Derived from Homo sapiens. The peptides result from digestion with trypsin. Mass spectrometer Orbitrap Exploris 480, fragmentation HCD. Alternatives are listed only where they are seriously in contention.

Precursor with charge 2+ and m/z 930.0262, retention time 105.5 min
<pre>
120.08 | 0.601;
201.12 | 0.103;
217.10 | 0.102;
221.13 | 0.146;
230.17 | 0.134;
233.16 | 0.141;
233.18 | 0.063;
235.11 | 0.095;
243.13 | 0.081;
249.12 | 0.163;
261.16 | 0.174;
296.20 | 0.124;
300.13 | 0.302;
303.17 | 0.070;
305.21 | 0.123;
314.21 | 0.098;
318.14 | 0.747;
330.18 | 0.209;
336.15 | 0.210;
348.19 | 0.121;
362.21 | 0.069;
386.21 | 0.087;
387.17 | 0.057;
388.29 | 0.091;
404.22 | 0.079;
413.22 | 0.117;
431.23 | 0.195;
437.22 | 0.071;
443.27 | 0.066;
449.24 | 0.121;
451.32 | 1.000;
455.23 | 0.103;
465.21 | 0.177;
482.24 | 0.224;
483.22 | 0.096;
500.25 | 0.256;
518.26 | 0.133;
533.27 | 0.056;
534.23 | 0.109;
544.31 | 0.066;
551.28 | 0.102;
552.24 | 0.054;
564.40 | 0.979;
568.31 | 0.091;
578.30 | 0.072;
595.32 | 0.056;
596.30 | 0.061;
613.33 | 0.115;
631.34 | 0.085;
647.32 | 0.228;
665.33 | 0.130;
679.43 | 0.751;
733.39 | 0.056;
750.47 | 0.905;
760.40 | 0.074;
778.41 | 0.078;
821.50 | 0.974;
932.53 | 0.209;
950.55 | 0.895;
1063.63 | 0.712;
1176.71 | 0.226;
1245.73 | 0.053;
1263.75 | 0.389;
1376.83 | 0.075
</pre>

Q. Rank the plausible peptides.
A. FSTFLSLLEAADLK(tmtpro), probability 99%

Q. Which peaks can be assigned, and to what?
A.
451.32: y(1)
564.40: y(2)
821.50: y(5)
750.47: y(4)
950.55: y(6)
679.43: y(3)
318.14: b(3)-H2O
1063.63: y(7)
120.08: imm(F)
1263.75: y(9)
1176.71: y(8)
336.15: b(3)
932.53: y(6)-H2O
330.18: internal-FLS-H2O
465.21: b(4)-H2O
261.16: internal-FL
249.12: internal-TF
221.13: internal-TF-CO
233.16: internal-FL-CO
665.33: b(6)-H2O
296.20: internal-LSL-H2O
305.21: intact tag
348.19: internal-FLS
449.24: internal-STFL
455.23: a(4)
201.12: internal-LS
217.10: b(2)-H2O
314.21: internal-LSL
483.22: b(4)
235.11: b(2)
568.31: a(5)
243.13: internal-LE
778.41: b(7)-H2O
1376.83: y(10)
578.30: b(5)-H2O
362.21: internal-TFL
596.30: b(5)
1245.73: y(9)-H2O

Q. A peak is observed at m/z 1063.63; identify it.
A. The peak at m/z 1063.63 is the ion y(7), which here means the last 7 residues (LEAADLK), charge 1+.